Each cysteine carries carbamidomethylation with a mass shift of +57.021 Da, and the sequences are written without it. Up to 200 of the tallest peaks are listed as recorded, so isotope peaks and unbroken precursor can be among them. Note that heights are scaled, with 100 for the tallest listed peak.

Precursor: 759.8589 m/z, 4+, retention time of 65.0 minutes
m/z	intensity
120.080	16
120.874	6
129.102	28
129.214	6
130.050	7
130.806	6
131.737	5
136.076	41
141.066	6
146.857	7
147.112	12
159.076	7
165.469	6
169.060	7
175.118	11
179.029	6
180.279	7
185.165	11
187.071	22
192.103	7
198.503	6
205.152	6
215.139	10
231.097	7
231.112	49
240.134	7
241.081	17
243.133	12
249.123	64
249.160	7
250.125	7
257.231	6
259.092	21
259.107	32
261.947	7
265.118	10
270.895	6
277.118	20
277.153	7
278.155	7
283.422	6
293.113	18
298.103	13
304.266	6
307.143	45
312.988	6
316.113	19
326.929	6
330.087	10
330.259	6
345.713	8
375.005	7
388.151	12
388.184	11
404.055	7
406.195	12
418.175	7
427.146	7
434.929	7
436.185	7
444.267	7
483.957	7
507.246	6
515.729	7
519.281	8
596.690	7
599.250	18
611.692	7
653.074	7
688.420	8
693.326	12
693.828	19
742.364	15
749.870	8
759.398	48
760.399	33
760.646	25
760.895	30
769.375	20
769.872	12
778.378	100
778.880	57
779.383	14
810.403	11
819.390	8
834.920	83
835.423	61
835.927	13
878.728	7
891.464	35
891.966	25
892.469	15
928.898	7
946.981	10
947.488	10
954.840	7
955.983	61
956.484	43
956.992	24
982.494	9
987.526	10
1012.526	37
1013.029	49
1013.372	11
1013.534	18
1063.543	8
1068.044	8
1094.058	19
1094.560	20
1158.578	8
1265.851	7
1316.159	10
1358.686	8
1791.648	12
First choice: EFEGEEEYLEILGITREQSGKYECK (secure)
Mods: only the fixed ones; Formula: C132H202N32O48S; Cleavages seen: 14 of 24
Ion assignments:
m/z 120.080: Imm-F
m/z 129.102: y1-H2O
m/z 136.076: Imm-Y
m/z 147.112: y1
m/z 159.076: int(EG-CO)
m/z 169.060: int(EG-H2O)
m/z 187.071: int(EG)
m/z 215.139: int(IT)
m/z 231.097: int(EE-CO)
m/z 241.081: int(EE-H2O)
m/z 243.133: int(LE)
m/z 249.123: a2
m/z 249.160: int(YL-CO)
m/z 250.125: a2+i
m/z 259.092: int(EE)
m/z 259.107: b2-H2O
m/z 265.118: int(EY-CO)
m/z 277.118: b2
m/z 277.153: int(YL)
m/z 293.113: int(EY)
m/z 298.103: int(EGE-H2O)
m/z 307.143: y2
m/z 316.113: int(EGE)
m/z 388.151: b3-H2O
m/z 388.184: int(EYL-H2O)
m/z 406.195: int(EYL)
m/z 418.175: y3-H2O
m/z 436.185: y3
m/z 519.281: int(YLEI)
m/z 599.250: y4
m/z 693.326: y11(2+)
m/z 693.828: y11(2+)+i
m/z 749.870: y12(2+)
m/z 769.375: y13-H2O(2+)
m/z 769.872: y13-H2O(2+)+i
m/z 778.378: y13(2+)
m/z 778.880: y13(2+)+i
m/z 779.383: y13(2+)+2i
m/z 834.920: y14(2+)
m/z 835.423: y14(2+)+i
m/z 835.927: y14(2+)+2i
m/z 891.464: y15(2+)
m/z 891.966: y15(2+)+i
m/z 892.469: y15(2+)+2i
m/z 946.981: y16-H2O(2+)
m/z 947.488: y16-H2O(2+)+i
m/z 955.983: y16(2+)
m/z 956.484: y16(2+)+i
m/z 956.992: y16(2+)+2i
m/z 1012.526: y17(2+)
m/z 1013.029: y17(2+)+i
m/z 1013.534: y17(2+)+2i
m/z 1094.058: y18(2+)
m/z 1094.560: y18(2+)+i
m/z 1158.578: y19(2+)

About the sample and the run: Source organism: Homo sapiens. Sample conditions: clinical group: histologically normal; time: fetal; material: ovary; extract: basic reversed-phase peptide fractionation; method: basic reversed-phase fractionation, LTQ Orbitrap Elite; fraction: 10. Peptides were generated by digestion with trypsin. Method used for fragmentation: HCD.